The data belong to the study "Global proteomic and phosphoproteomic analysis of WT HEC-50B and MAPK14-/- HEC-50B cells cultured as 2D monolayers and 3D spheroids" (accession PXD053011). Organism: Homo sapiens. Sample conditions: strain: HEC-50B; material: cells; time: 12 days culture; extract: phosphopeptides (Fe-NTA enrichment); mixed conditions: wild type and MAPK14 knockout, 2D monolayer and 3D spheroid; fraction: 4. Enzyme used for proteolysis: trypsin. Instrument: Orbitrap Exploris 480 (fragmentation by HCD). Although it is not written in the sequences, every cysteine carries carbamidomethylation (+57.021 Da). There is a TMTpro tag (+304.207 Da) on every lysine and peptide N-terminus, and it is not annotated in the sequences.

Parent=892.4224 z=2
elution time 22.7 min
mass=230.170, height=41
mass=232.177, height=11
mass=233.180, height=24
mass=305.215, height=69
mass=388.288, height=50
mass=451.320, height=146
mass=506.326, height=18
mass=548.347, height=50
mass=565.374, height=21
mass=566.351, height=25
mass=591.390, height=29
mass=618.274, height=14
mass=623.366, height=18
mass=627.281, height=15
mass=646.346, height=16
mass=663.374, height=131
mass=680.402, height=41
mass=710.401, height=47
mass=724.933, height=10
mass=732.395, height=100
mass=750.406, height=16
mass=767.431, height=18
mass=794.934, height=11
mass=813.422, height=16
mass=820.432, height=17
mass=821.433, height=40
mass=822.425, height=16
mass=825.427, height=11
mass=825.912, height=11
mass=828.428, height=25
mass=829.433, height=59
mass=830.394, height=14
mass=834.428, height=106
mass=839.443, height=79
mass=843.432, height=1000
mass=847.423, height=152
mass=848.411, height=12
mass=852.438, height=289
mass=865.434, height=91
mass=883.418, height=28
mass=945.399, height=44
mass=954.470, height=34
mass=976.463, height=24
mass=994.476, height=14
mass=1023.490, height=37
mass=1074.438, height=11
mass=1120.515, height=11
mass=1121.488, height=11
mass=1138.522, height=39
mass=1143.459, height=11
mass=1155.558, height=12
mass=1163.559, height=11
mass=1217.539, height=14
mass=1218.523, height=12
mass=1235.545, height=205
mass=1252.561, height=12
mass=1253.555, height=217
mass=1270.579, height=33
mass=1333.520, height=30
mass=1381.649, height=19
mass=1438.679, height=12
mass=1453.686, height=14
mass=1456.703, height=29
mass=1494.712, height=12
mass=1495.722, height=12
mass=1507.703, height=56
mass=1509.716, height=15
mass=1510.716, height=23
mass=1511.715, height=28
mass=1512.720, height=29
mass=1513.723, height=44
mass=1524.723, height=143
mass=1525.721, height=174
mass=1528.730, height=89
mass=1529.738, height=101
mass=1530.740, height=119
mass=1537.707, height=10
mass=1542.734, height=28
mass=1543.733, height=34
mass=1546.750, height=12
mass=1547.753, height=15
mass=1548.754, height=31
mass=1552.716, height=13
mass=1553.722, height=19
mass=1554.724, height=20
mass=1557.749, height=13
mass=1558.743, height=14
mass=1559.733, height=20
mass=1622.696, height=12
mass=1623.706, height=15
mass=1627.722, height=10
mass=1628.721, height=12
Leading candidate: SRDS[+79.9663]DESGDK
Chance of being right: 99%
Also possible: -
Modifications: phosphorylation on S4
Calculated mass: 1782.8282 Da
Precursor mass error: +1.1 ppm
Share of listed intensity explained: 49%
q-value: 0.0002
Neutral mass: 1782.830 Da
Labelled peaks: y(1) 451.320, y(2) 566.351, y(3) 623.366, y(4) 710.401, y(5) 839.443, y(6) 954.470, b(2) 548.347, b(3) 663.374, b(5) 945.399, b(6) 1074.438, b(9) 1333.520, y(5)-H2O 821.433, y(7)-H3PO4 1023.490, y(8)-H3PO4 1138.522, b(3)-NH3 646.346, b(4)-H3PO4 732.395, b(5)-H3PO4 847.423, b(6)-H3PO4 976.463, b(7)-H2O 1143.459, b(8)-H3PO4 1120.515, b(9)-H3PO4 1235.545, b(9)-H3PO4(2+) 618.274, precursor-H3PO4(2+) 843.432, precursor-H2O(2+) 883.418, whole tag 305.215